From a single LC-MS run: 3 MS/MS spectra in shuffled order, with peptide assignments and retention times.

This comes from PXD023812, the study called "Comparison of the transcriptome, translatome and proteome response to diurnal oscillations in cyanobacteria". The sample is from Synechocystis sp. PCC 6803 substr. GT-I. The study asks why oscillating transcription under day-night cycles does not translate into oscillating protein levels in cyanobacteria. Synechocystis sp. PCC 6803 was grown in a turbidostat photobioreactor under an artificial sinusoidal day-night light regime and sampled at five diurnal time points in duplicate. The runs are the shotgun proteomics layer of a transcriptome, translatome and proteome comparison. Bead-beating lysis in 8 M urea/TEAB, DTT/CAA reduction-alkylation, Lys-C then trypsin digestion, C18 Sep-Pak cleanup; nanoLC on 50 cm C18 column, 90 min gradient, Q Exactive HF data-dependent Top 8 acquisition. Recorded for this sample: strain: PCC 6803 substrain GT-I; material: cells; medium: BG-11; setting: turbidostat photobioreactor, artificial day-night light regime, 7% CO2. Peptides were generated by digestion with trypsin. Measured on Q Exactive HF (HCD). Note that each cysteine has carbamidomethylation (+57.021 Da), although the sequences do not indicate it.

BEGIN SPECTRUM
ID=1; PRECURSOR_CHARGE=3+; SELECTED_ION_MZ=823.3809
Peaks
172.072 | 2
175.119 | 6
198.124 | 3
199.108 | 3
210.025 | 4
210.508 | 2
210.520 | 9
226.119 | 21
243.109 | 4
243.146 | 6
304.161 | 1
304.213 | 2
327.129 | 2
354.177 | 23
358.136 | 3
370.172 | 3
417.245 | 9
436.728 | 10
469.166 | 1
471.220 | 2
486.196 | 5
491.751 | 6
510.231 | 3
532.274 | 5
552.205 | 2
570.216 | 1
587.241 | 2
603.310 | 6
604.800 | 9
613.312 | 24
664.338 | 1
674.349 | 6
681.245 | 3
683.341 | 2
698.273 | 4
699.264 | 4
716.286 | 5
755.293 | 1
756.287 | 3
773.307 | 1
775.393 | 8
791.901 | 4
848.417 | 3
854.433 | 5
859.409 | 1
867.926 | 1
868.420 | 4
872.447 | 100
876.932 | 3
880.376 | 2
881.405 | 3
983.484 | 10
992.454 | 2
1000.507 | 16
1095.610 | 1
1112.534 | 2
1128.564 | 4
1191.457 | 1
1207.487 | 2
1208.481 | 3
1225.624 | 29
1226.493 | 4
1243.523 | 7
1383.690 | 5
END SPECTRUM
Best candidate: GNAN(+0.98)QTEGPSQGTPQQPTAADLER 0.95
Fragment ions:
| m/z | ion |
|---|---|
| 872.45 | y8 |
| 1225.62 | y11 |
| 613.31 | y11++ |
| 354.18 | internal PQQ |
| 226.12 | internal PQ |
| 1000.51 | y9 |
| 436.73 | y8++ |
| 983.48 | y9-NH3 |
| 604.80 | y11-NH3++ |
| 417.25 | y3 |
| 775.39 | y7 |
| 1243.52 | b13 |
| 603.31 | y5 |
| 674.35 | y6 |
| 491.75 | y9-H2O++ |
| 175.12 | y1 |
| 716.29 | b7 |
| 1383.69 | y13 |
| 854.43 | y8-H2O |
| 532.27 | y4 |
| 486.20 | b5 |
| 1128.56 | y10 |
| 868.42 | y17-NH3++ |
| 698.27 | b7-H2O |
| 699.26 | b7-NH3 |
| 1226.49 | b13-NH3 |
| 243.11 | b3 |
| 358.14 | b4 |
| 756.29 | b8-NH3 |
| 848.42 | y16++ |
| 370.17 | internal GPSQ |
| 199.11 | internal TP |
| 198.12 | internal PQ-CO |
| 876.93 | y17++ |
| 471.22 | internal PSQGT |
| 172.07 | b2 |
| 587.24 | b6 |
| 683.34 | y13-H2O++ |
| 867.93 | y17-H2O++ |
| 773.31 | b8 |
| 570.22 | b6-NH3 |
| 755.29 | b8-H2O |
| 304.16 | y2 |
| 469.17 | b5-NH3 |
tR = 30.6 min

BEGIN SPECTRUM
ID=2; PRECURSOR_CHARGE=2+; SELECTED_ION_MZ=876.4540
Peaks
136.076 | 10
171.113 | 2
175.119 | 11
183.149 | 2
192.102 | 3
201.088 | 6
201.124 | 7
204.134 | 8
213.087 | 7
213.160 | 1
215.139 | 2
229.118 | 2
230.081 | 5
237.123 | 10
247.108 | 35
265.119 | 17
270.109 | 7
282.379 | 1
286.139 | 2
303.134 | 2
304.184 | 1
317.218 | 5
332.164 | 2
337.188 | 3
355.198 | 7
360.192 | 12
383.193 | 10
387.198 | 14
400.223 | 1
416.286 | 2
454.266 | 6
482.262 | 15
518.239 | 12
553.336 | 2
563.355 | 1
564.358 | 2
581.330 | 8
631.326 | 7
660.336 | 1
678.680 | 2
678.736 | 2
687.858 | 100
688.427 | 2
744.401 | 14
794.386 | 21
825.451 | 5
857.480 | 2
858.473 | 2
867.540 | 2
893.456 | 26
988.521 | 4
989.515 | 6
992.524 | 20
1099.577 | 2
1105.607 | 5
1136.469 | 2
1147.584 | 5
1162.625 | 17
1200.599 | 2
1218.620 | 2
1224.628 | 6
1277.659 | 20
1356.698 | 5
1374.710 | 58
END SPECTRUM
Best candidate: YTLPN(+0.98)GLVVYLMPDR 0.99
Fragment ions:
| m/z | ion |
|---|---|
| 687.86 | y12++ |
| 1374.71 | y12 |
| 247.11 | b2-H2O |
| 893.46 | y7 |
| 794.39 | y6 |
| 992.52 | y8 |
| 1277.66 | y11 |
| 1162.63 | y10 |
| 265.12 | b2 |
| 482.26 | internal PN(+0.98)GLV |
| 744.40 | y13++ |
| 387.20 | y3 |
| 360.19 | b3-H2O |
| 518.24 | y4 |
| 175.12 | y1 |
| 136.08 | imm Y |
| 237.12 | a2 |
| 383.19 | internal LPN(+0.98)G |
| 581.33 | internal PN(+0.98)GLVV |
| 270.11 | internal PN(+0.98)G |
| 631.33 | y5 |
| 213.09 | internal PN(+0.98) |
| 1356.70 | y12-H2O |
| 1105.61 | y9 |
| 171.11 | internal GL |
| 286.14 | internal N(+0.98)GL |
| 215.14 | internal TL |
| 213.16 | internal LV |
tR = 64.5 min

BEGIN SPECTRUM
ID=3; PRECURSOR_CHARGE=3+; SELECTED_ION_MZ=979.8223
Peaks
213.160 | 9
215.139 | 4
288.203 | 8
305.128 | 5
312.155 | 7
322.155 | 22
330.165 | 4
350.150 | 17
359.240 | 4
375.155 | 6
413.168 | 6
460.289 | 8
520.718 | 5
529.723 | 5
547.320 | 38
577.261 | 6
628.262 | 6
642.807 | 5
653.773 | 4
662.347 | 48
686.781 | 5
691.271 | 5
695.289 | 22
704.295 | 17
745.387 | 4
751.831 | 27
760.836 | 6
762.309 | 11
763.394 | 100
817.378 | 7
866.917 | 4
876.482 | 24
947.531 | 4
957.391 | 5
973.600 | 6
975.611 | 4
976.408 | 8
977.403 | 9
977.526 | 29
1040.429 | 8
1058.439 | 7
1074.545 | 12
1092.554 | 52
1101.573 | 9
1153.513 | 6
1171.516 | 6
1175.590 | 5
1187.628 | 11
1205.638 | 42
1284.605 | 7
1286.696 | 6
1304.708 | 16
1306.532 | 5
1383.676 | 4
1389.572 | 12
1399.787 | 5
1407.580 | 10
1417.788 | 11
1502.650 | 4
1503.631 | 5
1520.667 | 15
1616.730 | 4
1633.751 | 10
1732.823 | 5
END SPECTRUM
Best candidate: WYPDEASQSNQTLLVLDTLTN(+0.98)STALR 0.99
Fragment ions:
| m/z | ion |
|---|---|
| 763.39 | y7 |
| 1092.55 | y10 |
| 662.35 | y6 |
| 1205.64 | y11 |
| 547.32 | y5 |
| 977.53 | y9 |
| 876.48 | y8 |
| 322.16 | a2 |
| 350.15 | b2 |
| 1304.71 | y12 |
| 1520.67 | b13 |
| 1074.55 | y10-H2O |
| 1389.57 | b12-H2O |
| 1187.63 | y11-H2O |
| 1417.79 | y13 |
| 762.31 | b6 |
| 1407.58 | b12 |
| 1633.75 | b14 |
| 213.16 | internal LV |
| 977.40 | b8 |
| 288.20 | y2 |
| 460.29 | y4 |
| 312.16 | internal LDT-H2O |
| 413.17 | internal PDEA |
| 1286.70 | y12-H2O |
| 628.26 | internal PDEASQ |
| 691.27 | b5 |
| 1503.63 | b13-NH3 |
| 1732.82 | b15 |
| 1399.79 | y13-H2O |
| 1306.53 | b11 |
| 330.17 | internal LDT |
| 1502.65 | b13-H2O |
| 359.24 | y3 |
| 745.39 | y7-H2O |
| 215.14 | internal TL |
| 1616.73 | b14-NH3 |
tR = 66.6 min